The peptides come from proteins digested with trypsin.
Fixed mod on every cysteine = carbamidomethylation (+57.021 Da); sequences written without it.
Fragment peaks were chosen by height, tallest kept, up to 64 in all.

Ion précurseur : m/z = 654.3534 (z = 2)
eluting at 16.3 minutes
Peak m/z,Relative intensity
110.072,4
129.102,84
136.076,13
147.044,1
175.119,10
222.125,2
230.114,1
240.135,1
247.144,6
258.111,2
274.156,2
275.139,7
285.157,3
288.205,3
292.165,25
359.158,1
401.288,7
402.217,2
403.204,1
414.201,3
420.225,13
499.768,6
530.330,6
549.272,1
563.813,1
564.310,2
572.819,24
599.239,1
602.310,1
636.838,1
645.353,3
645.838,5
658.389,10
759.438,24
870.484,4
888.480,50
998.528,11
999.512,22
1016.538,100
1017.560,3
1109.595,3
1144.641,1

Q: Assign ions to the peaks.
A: 175.119 (y1); 288.205 (y2); 401.288 (y3); 530.330 (y4); 658.389 (y5); 759.438 (y6); 888.480 (y7); 1016.538 (y8); 1144.641 (y9); 572.819 (y9(2+)); 292.165 (b2); 420.225 (b3); 549.272 (b4); 998.528 (y8-18); 999.512 (y8-17); 499.768 (y8-18(2+)); 563.813 (y9-18(2+)); 564.310 (y9-17(2+)); 274.156 (b2-18); 275.139 (b2-17); 402.217 (b3-18); 645.353 (precursor-18(2+)); 645.838 (precursor-17(2+)); 230.114 (internal TQ); 258.111 (internal QE); 359.158 (internal QET); 136.076 (imm Y)

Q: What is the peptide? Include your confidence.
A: YKQETQELLR
P(correct): 0.99

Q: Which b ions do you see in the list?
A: b2, b3 and b4.

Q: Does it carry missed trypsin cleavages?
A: After K2; 1 in total.

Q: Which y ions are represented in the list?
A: y1, y2, y3, y4, y5, y6, y7, y8 and y9.

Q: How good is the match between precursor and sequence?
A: Calculated m/z: 654.3513; error: +3.2 ppm.